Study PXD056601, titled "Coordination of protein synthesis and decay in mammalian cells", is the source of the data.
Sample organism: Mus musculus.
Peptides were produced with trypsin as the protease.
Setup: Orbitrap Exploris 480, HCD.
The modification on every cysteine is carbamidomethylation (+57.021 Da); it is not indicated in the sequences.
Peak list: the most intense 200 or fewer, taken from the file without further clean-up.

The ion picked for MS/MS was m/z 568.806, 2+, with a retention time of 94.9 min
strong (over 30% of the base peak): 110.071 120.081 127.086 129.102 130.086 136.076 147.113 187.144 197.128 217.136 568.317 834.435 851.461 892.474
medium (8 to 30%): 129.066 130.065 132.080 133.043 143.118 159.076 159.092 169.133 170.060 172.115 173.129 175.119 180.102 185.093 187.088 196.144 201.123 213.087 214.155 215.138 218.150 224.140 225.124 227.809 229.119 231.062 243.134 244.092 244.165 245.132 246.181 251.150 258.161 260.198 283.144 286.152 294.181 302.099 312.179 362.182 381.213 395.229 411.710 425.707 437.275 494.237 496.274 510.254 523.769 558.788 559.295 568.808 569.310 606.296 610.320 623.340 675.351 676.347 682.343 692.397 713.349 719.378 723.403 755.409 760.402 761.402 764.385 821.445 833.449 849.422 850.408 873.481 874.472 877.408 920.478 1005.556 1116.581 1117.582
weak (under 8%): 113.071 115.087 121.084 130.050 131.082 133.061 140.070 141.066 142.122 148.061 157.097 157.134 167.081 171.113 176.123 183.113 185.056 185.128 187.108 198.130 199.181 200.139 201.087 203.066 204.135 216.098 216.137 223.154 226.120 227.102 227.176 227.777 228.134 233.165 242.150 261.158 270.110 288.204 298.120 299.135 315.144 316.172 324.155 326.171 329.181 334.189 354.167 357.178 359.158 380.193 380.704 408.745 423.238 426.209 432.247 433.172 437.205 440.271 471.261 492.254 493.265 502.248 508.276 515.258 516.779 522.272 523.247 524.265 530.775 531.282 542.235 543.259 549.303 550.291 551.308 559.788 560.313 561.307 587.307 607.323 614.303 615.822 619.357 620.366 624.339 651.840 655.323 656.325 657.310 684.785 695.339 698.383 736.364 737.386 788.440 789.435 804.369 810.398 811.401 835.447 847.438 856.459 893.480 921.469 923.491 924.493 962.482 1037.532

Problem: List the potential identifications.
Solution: VWQINTTFK - 0.99

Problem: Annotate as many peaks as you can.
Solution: 120.081 F immonium | 121.084 F immonium iso1 | 129.102 y1-18 | 130.086 y1-17 | 147.113 y1 | 159.092 W immonium | 258.161 a2 | 286.152 b2 | 294.181 y2 | 329.181 int(INT) | 395.229 y3 | 496.274 y4 | 568.808 prec^2 | 610.320 y5 | 723.403 y6 | 833.449 y7-18 | 834.435 y7-17 | 851.461 y7 | 1037.532 y8
Another precursor seems to contribute: QLETIDQLHLEYAK (3+), giving 218.150 y2 | 242.150 b2 | 381.213 y3 | 510.254 y4 | 623.340 y5 | 760.402 y6 | 873.481 y7